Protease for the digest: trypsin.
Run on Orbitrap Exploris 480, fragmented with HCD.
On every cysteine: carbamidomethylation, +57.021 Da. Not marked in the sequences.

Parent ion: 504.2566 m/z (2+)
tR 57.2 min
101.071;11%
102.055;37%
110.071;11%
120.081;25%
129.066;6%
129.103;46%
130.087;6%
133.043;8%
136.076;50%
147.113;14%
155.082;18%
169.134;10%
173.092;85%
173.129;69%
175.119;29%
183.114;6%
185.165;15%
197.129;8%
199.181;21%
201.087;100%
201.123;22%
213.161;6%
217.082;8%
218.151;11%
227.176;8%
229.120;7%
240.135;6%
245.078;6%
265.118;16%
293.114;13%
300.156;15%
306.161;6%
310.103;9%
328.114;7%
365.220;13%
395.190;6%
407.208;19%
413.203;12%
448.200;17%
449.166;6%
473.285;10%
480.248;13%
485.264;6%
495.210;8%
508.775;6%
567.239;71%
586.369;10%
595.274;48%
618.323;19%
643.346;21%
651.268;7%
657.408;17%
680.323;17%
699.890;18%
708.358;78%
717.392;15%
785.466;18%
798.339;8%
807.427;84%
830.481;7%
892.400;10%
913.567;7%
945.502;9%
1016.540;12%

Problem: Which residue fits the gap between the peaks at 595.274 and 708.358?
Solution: The gap comes to 113.084. The residue that fits is leucine or isoleucine (L/I), residue mass 113.084.

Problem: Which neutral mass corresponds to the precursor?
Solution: Neutral mass: 1006.499 Da; formula: (m/z − 1.00728) × 2.

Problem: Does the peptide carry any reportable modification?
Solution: No modification to report.

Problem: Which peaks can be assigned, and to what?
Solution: y1+ at 147.113, y2+ at 218.151, y3+ at 365.220, y4+ at 480.248, y5+ at 595.274, y6+ at 708.358, y7+ at 807.427, b2+ at 201.087, b3+ at 300.156, y1-H2O+ at 129.103, y1-NH3+ at 130.087, y2-NH3+ at 201.123, a2+ at 173.092, int. DDFA at 449.166, E immonium at 102.055, F immonium at 120.081

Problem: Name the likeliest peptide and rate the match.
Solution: AEVIDDFAK
Confidence: very high
Close rivals: none close

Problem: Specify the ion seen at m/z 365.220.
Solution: What appears at m/z 365.220 is y3+, namely the last 3 residues (FAK), charge 1+.

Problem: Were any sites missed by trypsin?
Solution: Zero.

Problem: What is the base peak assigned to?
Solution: It is b2+ at m/z 201.087: the first 2 residues (AE), charge 1+.

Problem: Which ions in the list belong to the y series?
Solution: y1, y2, y3, y4, y5, y6 and y7.